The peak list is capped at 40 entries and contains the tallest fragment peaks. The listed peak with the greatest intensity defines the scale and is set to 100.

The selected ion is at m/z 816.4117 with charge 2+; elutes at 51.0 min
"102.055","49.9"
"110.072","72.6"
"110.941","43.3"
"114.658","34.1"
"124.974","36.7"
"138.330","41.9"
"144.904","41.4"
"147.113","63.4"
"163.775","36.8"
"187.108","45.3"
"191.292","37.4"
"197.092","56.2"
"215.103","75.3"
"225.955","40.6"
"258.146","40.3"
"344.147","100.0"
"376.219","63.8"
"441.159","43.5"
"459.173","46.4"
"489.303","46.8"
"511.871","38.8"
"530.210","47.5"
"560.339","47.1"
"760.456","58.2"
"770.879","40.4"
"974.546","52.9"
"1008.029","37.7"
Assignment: [+27.9949]-SVEDAQDVSLALTQK
Confidence: high, 90%
Formula: C68H114N18O28; Calculated mass: 1630.8050 Da; Precursor error: +2.4 ppm; Cleavages seen: 10 of 14; Protein: Collagen alpha-3(VI) chain (Col6a3, E9PWQ3); Residues: 1752-1766; Taxon: Mus musculus; Measured neutral mass: 1630.809 Da; Residues whose order the peaks leave open: S1-V2, D7-V8, S9-L10, T13-Q14
Ion assignments:
immonium E	102.055
y1	147.113
a2	187.108
b2-H2O	197.092
b2	215.103
y2-NH3	258.146
b3	344.147
y3	376.219
b4-H2O	441.159
b4	459.173
y4	489.303
b5	530.210
y5	560.339
y7	760.456
y9	974.546

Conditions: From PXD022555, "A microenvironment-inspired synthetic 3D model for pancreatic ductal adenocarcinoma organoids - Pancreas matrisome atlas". Sample species: Mus musculus. Recorded for this sample: strain: C57BL/6; material: pancreas; health: normal; extract: extracellular matrix proteins. Proteolysis was carried out with trypsin. The mass spectrometer was Q Exactive HF-X.